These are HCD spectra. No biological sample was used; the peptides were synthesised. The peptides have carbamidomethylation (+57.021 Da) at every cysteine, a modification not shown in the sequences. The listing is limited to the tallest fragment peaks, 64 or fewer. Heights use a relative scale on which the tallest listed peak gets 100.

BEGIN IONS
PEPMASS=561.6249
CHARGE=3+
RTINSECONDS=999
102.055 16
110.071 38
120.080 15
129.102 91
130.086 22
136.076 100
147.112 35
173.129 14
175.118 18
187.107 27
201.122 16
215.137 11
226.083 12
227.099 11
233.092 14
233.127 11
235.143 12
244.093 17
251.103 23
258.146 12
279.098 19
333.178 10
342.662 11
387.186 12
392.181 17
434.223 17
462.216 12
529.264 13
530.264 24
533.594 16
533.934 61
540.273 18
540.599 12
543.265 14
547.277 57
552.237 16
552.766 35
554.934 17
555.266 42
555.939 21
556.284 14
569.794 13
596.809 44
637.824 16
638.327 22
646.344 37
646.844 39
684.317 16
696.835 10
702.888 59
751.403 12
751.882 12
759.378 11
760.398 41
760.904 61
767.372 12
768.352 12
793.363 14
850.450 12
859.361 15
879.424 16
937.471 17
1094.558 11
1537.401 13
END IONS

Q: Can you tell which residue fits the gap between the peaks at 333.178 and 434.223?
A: They sit 101.045 apart, and that matches threonine (T) (residue mass 101.048).

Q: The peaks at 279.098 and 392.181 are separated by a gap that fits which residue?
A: Gap: 113.083 | Match: leucine or isoleucine (L/I) | Residue mass: 113.084

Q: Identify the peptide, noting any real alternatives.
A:
#1 YDLVVHQRTHTGEK | secure

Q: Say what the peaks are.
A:
  136.08 immonium Y
  129.10 y1-H2O
  760.90 y13²⁺ iso1
  702.89 y12²⁺
  547.28 y9²⁺
  596.81 y10²⁺
  760.40 y13²⁺
  646.84 y11²⁺ iso1
  110.07 immonium H
  646.34 y11²⁺
  147.11 y1
  251.10 a2
  130.09 y1-NH3
  638.33 y11-NH3²⁺ iso1
  279.10 b2
  434.22 y4
  392.18 b3
  637.82 y11-NH3²⁺
  102.06 immonium E
  751.88 y13-NH3²⁺
  751.40 y13-H2O²⁺
  258.15 y2-H2O
  1094.56 b9-H2O
  333.18 y3

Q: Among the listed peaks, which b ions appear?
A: b2 and b3.

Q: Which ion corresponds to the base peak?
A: It is immonium Y at m/z 136.076: the immonium ion of tyrosine.

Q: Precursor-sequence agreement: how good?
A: The theoretical m/z is 561.6251, which gives an error of -0.4 ppm.

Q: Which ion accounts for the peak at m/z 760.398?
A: The peak at m/z 760.398 comes from y13²⁺, that is, the last 13 residues (DLVVHQRTHTGEK), charge 2+.